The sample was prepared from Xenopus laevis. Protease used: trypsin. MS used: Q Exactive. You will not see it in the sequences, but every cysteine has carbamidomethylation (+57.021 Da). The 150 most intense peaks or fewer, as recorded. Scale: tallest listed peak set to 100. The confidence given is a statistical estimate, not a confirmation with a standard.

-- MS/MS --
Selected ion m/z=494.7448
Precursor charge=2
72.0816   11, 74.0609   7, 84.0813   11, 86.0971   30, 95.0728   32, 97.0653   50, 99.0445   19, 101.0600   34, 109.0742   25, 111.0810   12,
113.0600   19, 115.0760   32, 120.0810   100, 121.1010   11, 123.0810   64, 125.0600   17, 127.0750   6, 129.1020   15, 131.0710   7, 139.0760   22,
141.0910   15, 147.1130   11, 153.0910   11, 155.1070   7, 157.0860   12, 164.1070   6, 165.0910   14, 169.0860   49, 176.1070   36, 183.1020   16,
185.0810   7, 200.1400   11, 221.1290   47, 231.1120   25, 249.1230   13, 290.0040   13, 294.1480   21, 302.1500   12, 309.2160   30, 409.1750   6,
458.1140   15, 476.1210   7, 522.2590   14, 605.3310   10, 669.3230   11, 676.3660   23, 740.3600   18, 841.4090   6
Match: FTAFLDM(ox)K
Assignment confidence: 0.99
PTMs: oxidation on M7; Formula: C46H69N9O13S; Calculated monoisotopic mass: 987.4736 Da; Cleavages seen: 7 of 7; Observed mass: 987.475 Da; Order not fixed by the main ion series: none
Peak identities:
immonium T 74.0609
immonium K-NH3 84.0813
immonium L/I 86.0971
immonium F 120.0810
y1-H2O 129.1020
y1 147.1130
a2 221.1290
b2-H2O 231.1120
b2 249.1230
y2 294.1480
b3-H2O 302.1500
y3 409.1750
y4 522.2590
y5-CH4SO 605.3310
y5 669.3230
y6-CH4SO 676.3660
y6 740.3600
y7 841.4090